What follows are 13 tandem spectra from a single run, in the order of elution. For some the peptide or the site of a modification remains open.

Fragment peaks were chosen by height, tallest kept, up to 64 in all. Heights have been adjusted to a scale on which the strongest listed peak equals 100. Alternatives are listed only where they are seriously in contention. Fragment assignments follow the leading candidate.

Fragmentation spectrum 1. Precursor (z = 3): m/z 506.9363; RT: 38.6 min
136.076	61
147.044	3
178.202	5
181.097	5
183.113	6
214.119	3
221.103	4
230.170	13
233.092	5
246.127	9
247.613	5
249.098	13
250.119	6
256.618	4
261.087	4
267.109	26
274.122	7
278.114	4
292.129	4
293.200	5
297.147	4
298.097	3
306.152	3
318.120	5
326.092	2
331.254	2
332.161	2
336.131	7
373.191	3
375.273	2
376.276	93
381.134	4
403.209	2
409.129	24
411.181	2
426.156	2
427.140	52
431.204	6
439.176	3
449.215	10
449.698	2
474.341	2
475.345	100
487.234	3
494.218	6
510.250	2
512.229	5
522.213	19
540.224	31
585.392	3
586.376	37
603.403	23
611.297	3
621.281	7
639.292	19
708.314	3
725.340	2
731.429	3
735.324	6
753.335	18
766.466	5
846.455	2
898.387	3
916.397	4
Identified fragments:
  136.076 Y immonium
  214.119 internal VN
  230.170 tag ion
  246.127 internal C[Carbamidomethyl]I-28
  249.098 b2-18
  250.119 internal NY-28
  267.109 b2
  274.122 internal C[Carbamidomethyl]I
  278.114 internal NY
  292.129 internal YQ
  298.097 internal HC[Carbamidomethyl]
  373.191 internal C[Carbamidomethyl]IV
  376.276 y1
  409.129 b3-18
  411.181 internal HC[Carbamidomethyl]I
  427.140 b3
  449.698 b7-18^2
  475.345 y2
  487.234 internal C[Carbamidomethyl]IVN
  510.250 internal HC[Carbamidomethyl]IV
  512.229 a4
  522.213 b4-18
  540.224 b4
  585.392 y3-18
  586.376 y3-17
  603.403 y3
  611.297 a5
  621.281 b5-18
  639.292 b5
  725.340 a6
  735.324 b6-18
  753.335 b6
  766.466 y4
  898.387 b7-18
  916.397 b7
Peptide: EHC[Carbamidomethyl]IVNYQVK[TMT6plex]
Confidence in the match: confident
Backbone bonds with an ion: 8 of 9 | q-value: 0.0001 | Species: Mus musculus

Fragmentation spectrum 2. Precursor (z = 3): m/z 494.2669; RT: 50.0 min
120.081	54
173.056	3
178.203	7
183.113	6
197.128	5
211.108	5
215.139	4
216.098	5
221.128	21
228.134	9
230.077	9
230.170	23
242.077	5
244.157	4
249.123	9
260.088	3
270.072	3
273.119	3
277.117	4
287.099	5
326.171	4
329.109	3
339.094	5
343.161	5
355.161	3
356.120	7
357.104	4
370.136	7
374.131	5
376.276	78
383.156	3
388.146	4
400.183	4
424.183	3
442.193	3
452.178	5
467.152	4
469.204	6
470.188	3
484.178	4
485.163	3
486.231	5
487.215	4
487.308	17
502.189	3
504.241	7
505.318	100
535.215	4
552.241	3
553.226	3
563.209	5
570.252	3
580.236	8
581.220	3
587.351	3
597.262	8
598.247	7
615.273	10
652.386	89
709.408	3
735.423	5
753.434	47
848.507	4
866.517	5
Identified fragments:
  120.081 F immonium
  173.056 internal DG
  197.128 internal IT-18
  211.108 b2-17
  215.139 internal IT
  216.098 internal SQ
  221.128 internal TF-28
  228.134 b2
  230.077 internal ND
  230.170 tag ion
  242.077 internal DGS-18
  244.157 y2-18^2
  249.123 internal TF
  260.088 internal DGS
  273.119 internal GSQ
  277.117 internal FE
  287.099 internal NDG
  343.161 b3
  374.131 internal NDGS
  376.276 y1
  383.156 b4-17
  388.146 internal DGSQ
  400.183 b4
  469.204 b5-18
  470.188 b5-17
  487.215 b5
  487.308 y2-18
  505.318 y2
  597.262 b6-18
  598.247 b6-17
  615.273 b6
  652.386 y3
  735.423 y4-18
  753.434 y4
  848.507 y5-18
  866.517 y5
Peptide: LNDGSQITFEK[TMT6plex]
Confidence in the match: confident
Backbone bonds with an ion: 9 of 10 | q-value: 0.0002 | Species: Mus musculus

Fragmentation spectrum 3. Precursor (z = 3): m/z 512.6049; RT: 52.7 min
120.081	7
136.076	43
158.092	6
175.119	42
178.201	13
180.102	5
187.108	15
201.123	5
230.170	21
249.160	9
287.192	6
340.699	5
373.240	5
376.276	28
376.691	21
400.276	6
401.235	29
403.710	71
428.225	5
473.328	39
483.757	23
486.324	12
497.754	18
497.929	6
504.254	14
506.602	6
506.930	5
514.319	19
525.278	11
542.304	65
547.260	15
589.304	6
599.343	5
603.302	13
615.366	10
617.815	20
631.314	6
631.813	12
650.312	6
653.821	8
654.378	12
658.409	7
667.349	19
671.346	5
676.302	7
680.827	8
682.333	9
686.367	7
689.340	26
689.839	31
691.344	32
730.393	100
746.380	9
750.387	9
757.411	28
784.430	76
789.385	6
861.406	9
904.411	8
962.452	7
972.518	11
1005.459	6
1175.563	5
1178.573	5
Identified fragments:
  158.092 y1-17
  175.119 y1
  230.170 tag ion
  287.192 b1
  373.240 a2
  401.235 b2
  428.225 y4-17
  486.324 a3
  506.602 precursor-18^3
  506.930 precursor-17^3
  514.319 b3
  525.278 y5-17
  542.304 y5
  615.366 b4
  671.346 y6
  784.430 y7
  904.411 y8-17
  1005.459 y9-17
Peptide: [TMT6plex]-GNLTDLEPNGVR plus a sodium ion in place of a proton (+21.982 Da), site not determined
Confidence in the match: probable
Species: Mus musculus

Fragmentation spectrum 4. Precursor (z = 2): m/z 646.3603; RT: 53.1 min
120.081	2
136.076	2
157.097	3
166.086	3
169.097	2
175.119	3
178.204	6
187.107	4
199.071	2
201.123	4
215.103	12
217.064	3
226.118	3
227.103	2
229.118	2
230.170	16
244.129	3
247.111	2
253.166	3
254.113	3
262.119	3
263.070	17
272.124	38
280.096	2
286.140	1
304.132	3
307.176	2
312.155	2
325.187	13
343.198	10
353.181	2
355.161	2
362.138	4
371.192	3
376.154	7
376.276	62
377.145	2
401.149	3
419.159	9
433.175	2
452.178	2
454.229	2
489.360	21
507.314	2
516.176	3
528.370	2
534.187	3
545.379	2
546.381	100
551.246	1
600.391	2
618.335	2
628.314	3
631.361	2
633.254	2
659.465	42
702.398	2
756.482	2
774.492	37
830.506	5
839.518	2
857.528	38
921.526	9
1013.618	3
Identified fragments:
  157.097 internal GV
  187.107 a2
  201.123 internal DL-28
  215.103 b2
  229.118 internal DL
  230.170 tag ion
  244.129 a3
  247.111 internal VM[Oxidation]
  254.113 b3-18
  263.070 internal M[Oxidation]D
  272.124 b3
  286.140 internal DLG
  304.132 internal GVM[Oxidation]
  343.198 a4
  353.181 b4-18
  362.138 internal VM[Oxidation]D
  371.192 b4
  376.154 internal M[Oxidation]DL
  376.276 y1
  419.159 internal DGVM[Oxidation]
  433.175 internal M[Oxidation]DLG
  454.229 b5-64
  489.360 y2
  528.370 y3-18
  546.381 y3
  633.254 b6
  659.465 y4
  756.482 y5-18
  774.492 y5
  857.528 y6-64
  921.526 y6
  1013.618 y8-64
Peptide: VDGVM[Oxidation]DLGIK[TMT6plex]
Confidence in the match: confident
Backbone bonds with an ion: 8 of 9 | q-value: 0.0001

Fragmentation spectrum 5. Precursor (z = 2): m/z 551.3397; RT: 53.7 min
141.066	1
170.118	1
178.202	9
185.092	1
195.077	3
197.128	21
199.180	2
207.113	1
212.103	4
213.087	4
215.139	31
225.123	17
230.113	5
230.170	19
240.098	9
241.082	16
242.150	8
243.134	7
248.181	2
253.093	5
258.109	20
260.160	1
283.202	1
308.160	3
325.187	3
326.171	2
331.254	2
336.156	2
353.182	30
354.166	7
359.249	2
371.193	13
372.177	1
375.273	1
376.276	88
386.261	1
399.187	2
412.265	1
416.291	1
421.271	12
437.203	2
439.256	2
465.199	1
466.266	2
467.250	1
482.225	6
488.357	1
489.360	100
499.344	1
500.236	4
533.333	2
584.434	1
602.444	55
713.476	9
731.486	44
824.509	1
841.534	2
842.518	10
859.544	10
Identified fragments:
  215.139 a2
  225.123 b2-18
  230.113 internal QE-28
  230.170 tag ion
  240.098 internal QE-18
  242.150 internal LQ
  243.134 b2
  258.109 internal QE
  353.182 b3-18
  354.166 b3-17
  359.249 y1-17
  371.193 b3
  376.276 y1
  421.271 y5-18^2
  482.225 b4-18
  489.360 y2
  500.236 b4
  584.434 y3-18
  602.444 y3
  713.476 y4-18
  731.486 y4
  841.534 y5-18
  842.518 y5-17
  859.544 y5
Peptide: ELQELLK[TMT6plex]
Confidence in the match: confident
Backbone bonds with an ion: 5 of 6 | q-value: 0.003 | Species: Mus musculus

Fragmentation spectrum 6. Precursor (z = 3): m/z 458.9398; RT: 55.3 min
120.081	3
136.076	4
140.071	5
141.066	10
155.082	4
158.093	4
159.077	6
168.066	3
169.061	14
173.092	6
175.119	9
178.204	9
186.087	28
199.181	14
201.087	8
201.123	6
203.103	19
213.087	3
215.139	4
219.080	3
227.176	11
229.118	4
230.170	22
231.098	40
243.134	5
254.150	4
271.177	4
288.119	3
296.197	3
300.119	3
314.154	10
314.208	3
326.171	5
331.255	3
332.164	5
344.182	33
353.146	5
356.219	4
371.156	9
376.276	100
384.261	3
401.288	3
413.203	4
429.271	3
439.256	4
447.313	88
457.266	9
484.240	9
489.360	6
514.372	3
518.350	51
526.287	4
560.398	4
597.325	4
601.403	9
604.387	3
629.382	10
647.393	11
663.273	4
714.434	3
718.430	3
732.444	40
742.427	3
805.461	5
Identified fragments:
  141.066 internal SA-18
  159.077 internal SA
  173.092 internal AE-28
  199.181 internal LL-28
  201.087 internal AE
  201.123 internal LS
  203.103 a2
  213.087 b2-18
  215.139 internal EL-28
  227.176 internal LL
  230.170 tag ion
  231.098 b2
  243.134 internal EL
  288.119 internal SAE
  296.197 internal LLS-18
  314.208 internal LLS
  326.171 b3-18
  344.182 b3
  356.219 internal ELL
  376.276 y1
  429.271 a4
  439.256 b4-18
  447.313 y2
  457.266 b4
  518.350 y3
  629.382 y4-18
  647.393 y4
  718.430 y5
  805.461 y6
Peptide: TELLLSAEAAK[TMT6plex]
Confidence in the match: confident
Backbone bonds with an ion: 9 of 10 | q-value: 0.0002 | Species: Mus musculus

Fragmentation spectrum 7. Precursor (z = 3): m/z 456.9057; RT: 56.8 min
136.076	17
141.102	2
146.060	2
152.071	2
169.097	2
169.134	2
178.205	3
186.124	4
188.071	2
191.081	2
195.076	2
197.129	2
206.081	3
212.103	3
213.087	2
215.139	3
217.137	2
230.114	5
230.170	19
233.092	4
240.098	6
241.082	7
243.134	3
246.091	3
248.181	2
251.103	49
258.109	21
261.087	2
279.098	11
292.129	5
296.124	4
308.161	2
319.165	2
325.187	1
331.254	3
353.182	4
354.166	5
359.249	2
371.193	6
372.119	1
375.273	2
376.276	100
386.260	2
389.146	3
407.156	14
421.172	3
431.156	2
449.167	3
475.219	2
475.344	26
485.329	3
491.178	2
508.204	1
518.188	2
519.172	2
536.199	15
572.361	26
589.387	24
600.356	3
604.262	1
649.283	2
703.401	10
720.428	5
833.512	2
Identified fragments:
  136.076 Y immonium
  215.139 internal EL-28
  230.114 internal QE-28
  230.170 tag ion
  240.098 internal QE-18
  243.134 internal EL
  246.091 internal MN
  251.103 a2
  258.109 internal QE
  261.087 b2-18
  279.098 b2
  292.129 internal YQ
  353.182 internal QEL-18
  359.249 y1-17
  371.193 internal QEL
  376.276 y1
  389.146 b3-18
  407.156 b3
  421.172 internal YQE
  475.344 y2
  508.204 a4
  518.188 b4-18
  519.172 b4-17
  536.199 b4
  572.361 y3-17
  589.387 y3
  649.283 b5
  703.401 y4-17
  720.428 y4
  833.512 y5
Peptide: DYQELMNVK[TMT6plex]
Confidence in the match: confident
Backbone bonds with an ion: 7 of 8 | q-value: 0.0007 | Species: Homo sapiens

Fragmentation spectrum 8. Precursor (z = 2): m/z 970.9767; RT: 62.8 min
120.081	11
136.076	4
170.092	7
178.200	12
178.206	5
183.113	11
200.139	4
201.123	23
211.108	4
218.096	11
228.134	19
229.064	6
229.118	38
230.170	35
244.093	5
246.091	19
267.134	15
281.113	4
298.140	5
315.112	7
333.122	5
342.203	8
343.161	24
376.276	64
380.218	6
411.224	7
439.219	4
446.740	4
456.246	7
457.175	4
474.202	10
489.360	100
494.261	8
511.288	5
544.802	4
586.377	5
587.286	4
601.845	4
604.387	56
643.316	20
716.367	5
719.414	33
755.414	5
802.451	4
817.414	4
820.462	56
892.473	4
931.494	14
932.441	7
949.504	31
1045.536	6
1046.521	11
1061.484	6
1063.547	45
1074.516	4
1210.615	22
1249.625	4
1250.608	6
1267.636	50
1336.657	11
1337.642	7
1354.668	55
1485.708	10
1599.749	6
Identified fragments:
  120.081 F immonium
  200.139 internal IN-28
  201.123 a2
  211.108 b2-18
  218.096 internal NM-28
  228.134 internal IN
  229.118 b2
  230.170 tag ion
  244.093 internal NE
  246.091 internal NM
  315.112 internal NMS-18
  333.122 internal NMS
  342.203 b3
  343.161 internal DIN
  376.276 y1
  439.219 b4-17
  456.246 b4
  474.202 internal DINM
  489.360 y2
  586.377 y3-18
  587.286 b5
  604.387 y3
  719.414 y4
  802.451 y5-18
  820.462 y5
  931.494 y6-18
  949.504 y6
  1045.536 y7-18
  1046.521 y7-17
  1063.547 y7
  1210.615 y8
  1249.625 y9-18
  1250.608 y9-17
  1267.636 y9
  1336.657 y10-18
  1337.642 y10-17
  1354.668 y10
  1485.708 y11
  1599.749 y12
Peptide: IDINMSGFNETDDLK[TMT6plex]
Confidence in the match: confident
Backbone bonds with an ion: 13 of 14 | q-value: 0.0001 | Species: Mus musculus

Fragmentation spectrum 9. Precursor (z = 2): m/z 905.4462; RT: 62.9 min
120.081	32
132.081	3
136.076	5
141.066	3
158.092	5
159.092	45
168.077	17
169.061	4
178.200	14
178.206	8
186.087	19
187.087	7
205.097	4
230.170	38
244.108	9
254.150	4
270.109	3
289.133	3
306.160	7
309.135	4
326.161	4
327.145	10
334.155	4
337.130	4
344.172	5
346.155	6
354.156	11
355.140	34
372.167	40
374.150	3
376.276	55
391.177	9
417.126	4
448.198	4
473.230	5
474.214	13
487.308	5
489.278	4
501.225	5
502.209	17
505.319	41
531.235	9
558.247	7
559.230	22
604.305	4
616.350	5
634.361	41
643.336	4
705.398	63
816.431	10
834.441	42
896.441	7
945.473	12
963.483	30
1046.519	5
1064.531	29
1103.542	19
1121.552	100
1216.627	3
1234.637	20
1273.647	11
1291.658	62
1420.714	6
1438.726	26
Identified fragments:
  120.081 F immonium
  158.092 a2
  159.092 W immonium
  168.077 b2-18
  169.061 b2-17
  186.087 b2
  205.097 internal FG
  230.170 tag ion
  244.108 internal GW
  306.160 internal WF-28
  334.155 internal WF
  344.172 a3
  354.156 b3-18
  355.140 b3-17
  372.167 b3
  376.276 y1
  391.177 internal GWF
  448.198 internal GWFG
  487.308 y2-18
  501.225 b4-18
  502.209 b4-17
  505.319 y2
  558.247 b5-18
  559.230 b5-17
  616.350 y3-18
  634.361 y3
  705.398 y4
  816.431 y5-18
  834.441 y5
  896.441 precursor-18^2
  945.473 y6-18
  963.483 y6
  1046.519 y7-18
  1064.531 y7
  1103.542 y8-18
  1121.552 y8
  1216.627 y9-18
  1234.637 y9
  1273.647 y10-18
  1291.658 y10
  1420.714 y11-18
  1438.726 y11
Peptide: QGWFGLGTEEAEEK[TMT6plex]
Confidence in the match: confident
Backbone bonds with an ion: 12 of 13 | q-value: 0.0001 | Species: Mus musculus

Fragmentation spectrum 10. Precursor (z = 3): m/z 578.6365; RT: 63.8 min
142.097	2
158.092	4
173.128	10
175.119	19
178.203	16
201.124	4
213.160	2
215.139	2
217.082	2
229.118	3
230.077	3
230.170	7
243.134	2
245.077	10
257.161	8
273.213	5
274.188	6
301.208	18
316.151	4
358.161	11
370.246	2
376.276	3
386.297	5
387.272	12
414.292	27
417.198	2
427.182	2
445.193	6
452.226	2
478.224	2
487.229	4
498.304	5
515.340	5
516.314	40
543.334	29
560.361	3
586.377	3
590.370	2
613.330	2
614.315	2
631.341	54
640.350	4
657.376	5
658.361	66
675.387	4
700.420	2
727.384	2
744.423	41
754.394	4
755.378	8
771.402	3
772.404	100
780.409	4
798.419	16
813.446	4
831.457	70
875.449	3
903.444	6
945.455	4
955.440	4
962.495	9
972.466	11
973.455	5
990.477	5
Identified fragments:
  158.092 y1-17
  173.128 internal SL-28
  175.119 y1
  201.124 internal SL
  213.160 internal IV
  215.139 internal LE-28
  217.082 internal EN[Deamidated]-28
  229.118 internal LD
  230.077 internal N[Deamidated]N
  230.170 tag ion
  243.134 internal LE
  245.077 internal EN[Deamidated]
  257.161 y2-17
  273.213 a1
  274.188 y2
  301.208 b1
  316.151 internal SLD
  358.161 internal LEN[Deamidated]
  370.246 y3-17
  386.297 a2
  387.272 y3
  414.292 b2
  445.193 internal SLDE
  498.304 y4-18
  515.340 a3
  516.314 y4
  543.334 b3
  613.330 y5-18
  614.315 y5-17
  631.341 y5
  640.350 b4-18
  658.361 b4
  744.423 y6
  754.394 b5-18
  755.378 b5-17
  772.404 b5
  813.446 y7-18
  831.457 y7
  875.449 a6
  903.444 b6
  962.495 y8
  972.466 b7-18
  973.455 b7-17
  990.477 b7
Peptide: [TMT6plex]-ALEN[Deamidated]NMSLDEIVR
Confidence in the match: likely
Competing matches: [TMT6plex]-ALENN[Deamidated]MSLDEIVR, unlikely
Species: Mus musculus

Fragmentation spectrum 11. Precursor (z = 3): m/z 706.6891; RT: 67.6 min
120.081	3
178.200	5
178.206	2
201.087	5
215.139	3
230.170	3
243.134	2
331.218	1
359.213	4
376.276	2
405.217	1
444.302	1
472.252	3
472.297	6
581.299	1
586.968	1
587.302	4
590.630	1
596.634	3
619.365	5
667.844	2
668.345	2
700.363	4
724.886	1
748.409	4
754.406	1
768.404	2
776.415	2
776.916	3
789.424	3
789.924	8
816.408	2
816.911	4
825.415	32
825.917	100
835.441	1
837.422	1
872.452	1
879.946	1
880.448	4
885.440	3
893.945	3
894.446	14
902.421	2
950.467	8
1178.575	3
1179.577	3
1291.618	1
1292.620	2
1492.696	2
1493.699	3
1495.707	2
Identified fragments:
  120.081 F immonium
  201.087 y2-18
  230.170 tag ion
  331.218 a1
  359.213 b1
  444.302 a2
  472.252 internal DRIS
  472.297 b2
  619.365 b3
  667.844 b9^2
  668.345 b9^2+i
  748.409 b4
  816.408 b12-18^2
  816.911 b12-18^2+i
  825.415 b12^2
  835.441 b5
  885.440 b13-17^2
  893.945 b13^2
  950.467 b6
  1178.575 b8
  1179.577 b8+i
Peptide: [TMT6plex]-ELFESDLDRISDHLEA
Confidence in the match: confident
Backbone bonds with an ion: 10 of 15 | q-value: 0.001 | Species: Mus musculus

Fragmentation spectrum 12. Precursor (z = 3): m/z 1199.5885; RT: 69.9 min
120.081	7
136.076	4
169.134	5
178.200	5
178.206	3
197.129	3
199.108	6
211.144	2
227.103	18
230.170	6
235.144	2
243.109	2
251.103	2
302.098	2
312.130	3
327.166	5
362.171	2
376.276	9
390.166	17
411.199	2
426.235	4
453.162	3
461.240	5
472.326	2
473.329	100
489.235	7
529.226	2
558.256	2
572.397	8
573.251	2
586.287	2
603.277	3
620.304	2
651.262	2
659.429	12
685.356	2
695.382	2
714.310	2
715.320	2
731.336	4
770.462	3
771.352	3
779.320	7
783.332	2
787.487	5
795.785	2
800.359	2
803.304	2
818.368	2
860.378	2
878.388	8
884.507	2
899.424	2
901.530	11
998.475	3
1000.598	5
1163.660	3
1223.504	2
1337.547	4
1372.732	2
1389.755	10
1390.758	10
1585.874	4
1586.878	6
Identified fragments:
  120.081 F immonium
  136.076 Y immonium
  169.134 internal PV-28
  197.129 internal PV
  199.108 internal PT
  211.144 internal LP
  227.103 internal PE
  230.170 tag ion
  243.109 internal NQ
  251.103 b2
  302.098 internal DDA
  327.166 internal PTGA
  376.276 y1
  390.166 internal PEY
  426.235 internal PTGAV
  453.162 b4
  473.329 y2
  489.235 internal VPEY
  572.397 y3
  586.287 internal PVPEY
  603.277 internal PEYVN
  651.262 b6
  659.429 y4
  685.356 internal PVPEYV
  695.382 y10^2
  731.336 internal PEYVNQ
  770.462 y5-17
  779.320 b8
  787.487 y5
  860.378 b9-18
  878.388 b9
  884.507 y6-17
  901.530 y6
  1000.598 y7
  1163.660 y8
  1223.504 b12
  1337.547 b13
  1372.732 y10-17
  1389.755 y10
  1390.758 y10+i
  1585.874 y12
  1586.878 y12+i
Peptide: YSSDPTGAVTEDNIDDAFLPVPEYVNQSVPK[TMT6plex]
Confidence in the match: confident
Backbone bonds with an ion: 17 of 30 | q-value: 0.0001 | Species: Mus musculus

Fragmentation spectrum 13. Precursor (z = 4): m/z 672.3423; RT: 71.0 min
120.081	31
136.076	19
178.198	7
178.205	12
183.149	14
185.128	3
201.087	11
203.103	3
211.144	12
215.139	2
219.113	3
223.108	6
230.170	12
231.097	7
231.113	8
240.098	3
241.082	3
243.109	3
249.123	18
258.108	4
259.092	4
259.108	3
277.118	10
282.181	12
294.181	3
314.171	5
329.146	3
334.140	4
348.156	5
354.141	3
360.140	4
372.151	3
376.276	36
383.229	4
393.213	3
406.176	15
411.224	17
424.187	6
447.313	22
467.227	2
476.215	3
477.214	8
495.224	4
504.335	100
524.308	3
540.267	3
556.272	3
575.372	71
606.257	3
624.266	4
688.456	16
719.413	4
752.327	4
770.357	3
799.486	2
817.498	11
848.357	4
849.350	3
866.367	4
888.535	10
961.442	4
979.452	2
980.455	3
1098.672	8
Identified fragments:
  120.081 F immonium
  136.076 Y immonium
  183.149 internal PL-28
  185.128 internal LA
  201.087 internal AE
  203.103 internal TE-28
  211.144 internal PL
  219.113 internal FA
  230.170 tag ion
  231.097 internal TE
  240.098 internal EQ-18
  241.082 internal EE-18
  243.109 internal QN
  249.123 a2
  258.108 internal EQ
  259.092 internal EE
  259.108 b2-18
  277.118 b2
  282.181 internal PLA
  314.171 internal LAE
  329.146 internal AEQ
  348.156 internal FAE
  354.141 internal EQN-18
  360.140 internal TEE
  372.151 internal EQN
  376.276 y1
  406.176 b3-18
  411.224 internal EPLA
  424.187 b3
  447.313 y2
  467.227 a4
  476.215 internal FAEQ
  477.214 b4-18
  495.224 b4
  504.335 y3
  524.308 internal PLAEI
  575.372 y4
  606.257 b5-18
  624.266 b5
  688.456 y5
  752.327 b6
  799.486 y6-18
  817.498 y6
  848.357 b7-18
  866.367 b7
  888.535 y7
  961.442 b8-18
  979.452 b8
  980.455 b8+i
  1098.672 y9
Peptide: EFFAEQNLSYTEEPLAEIAGAK[TMT6plex]
Confidence in the match: confident
Backbone bonds with an ion: 15 of 21 | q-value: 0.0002 | Species: Mus musculus

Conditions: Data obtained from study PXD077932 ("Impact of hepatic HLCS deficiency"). This sample is of Mus musculus origin. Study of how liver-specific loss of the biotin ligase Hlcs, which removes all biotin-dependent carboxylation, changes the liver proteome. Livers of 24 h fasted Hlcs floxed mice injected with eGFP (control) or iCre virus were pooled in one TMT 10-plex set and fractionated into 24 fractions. Recorded for this sample: run type: fraction series; material: liver; genotype: Hlcs floxed; time: 24 h fasted; tmt mix: eGFP-injected control and iCre-injected Hlcs liver knockout; fraction: 19. Peptides were produced with trypsin as the protease. Mass spectrometer: Orbitrap Fusion Lumos. Fragmentation method: HCD.